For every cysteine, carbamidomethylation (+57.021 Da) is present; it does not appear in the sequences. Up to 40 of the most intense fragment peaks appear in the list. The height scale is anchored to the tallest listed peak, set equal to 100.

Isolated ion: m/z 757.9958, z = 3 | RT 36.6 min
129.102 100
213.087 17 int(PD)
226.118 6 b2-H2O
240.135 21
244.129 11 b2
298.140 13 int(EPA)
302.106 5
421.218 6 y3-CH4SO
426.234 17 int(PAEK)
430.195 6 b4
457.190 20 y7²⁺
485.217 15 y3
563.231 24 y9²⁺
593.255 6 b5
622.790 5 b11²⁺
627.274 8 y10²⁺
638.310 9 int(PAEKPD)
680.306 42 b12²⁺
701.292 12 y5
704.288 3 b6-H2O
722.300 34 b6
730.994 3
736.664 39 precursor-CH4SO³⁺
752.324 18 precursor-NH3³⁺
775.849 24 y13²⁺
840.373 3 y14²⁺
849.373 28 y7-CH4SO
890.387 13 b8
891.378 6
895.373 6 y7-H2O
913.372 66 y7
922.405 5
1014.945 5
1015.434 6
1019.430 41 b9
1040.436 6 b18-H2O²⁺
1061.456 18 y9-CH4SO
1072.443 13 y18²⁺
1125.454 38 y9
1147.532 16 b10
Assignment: KDGEYEPAEKPDPDTDYM(ox)R (confidence 99%)
Formula: C96H142N24O38S
Calculated mass: 2270.9638 Da
Precursor mass error: +0.8 ppm
Explained intensity: 79%
Bond coverage: 12 of 18
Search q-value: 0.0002

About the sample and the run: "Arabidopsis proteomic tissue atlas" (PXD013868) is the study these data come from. Sample: Arabidopsis thaliana. Tissues homogenized, trypsin digested; full proteome fractionated by hydrophilic strong anion exchange (24 fractions), phosphopeptides IMAC-enriched and basic RP fractionated; native SEC (Superose 6, 80 fractions); DDA on Q Exactive HF. Sample details: strain: Columbia-0; genotype: wild type. The protease used was trypsin. The mass spectrometer used was Q Exactive HF, with HCD as the fragmentation method.